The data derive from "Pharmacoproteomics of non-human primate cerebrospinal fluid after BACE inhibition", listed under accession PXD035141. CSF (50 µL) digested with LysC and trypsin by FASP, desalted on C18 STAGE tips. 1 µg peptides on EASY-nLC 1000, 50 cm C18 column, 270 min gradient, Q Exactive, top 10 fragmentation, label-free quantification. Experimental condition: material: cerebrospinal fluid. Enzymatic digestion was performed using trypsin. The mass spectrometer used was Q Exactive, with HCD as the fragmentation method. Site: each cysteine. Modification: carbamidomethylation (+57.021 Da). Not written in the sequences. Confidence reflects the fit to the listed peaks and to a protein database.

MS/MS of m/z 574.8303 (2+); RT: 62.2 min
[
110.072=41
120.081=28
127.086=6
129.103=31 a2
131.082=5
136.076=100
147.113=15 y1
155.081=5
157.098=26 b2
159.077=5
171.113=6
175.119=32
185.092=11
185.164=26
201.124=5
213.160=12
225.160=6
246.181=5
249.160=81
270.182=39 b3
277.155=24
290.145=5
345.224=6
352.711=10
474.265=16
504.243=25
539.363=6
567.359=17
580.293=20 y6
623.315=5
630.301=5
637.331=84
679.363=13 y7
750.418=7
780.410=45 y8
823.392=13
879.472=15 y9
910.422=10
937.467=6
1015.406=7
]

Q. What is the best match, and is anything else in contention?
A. GVLVTVSSASTK (prob. 0.99)

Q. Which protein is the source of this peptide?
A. Anti-quaternary epitope monoclonal antibody heavy chain (F1D883), residues 138 to 149; the same sequence is also encoded elsewhere (other genes: 2).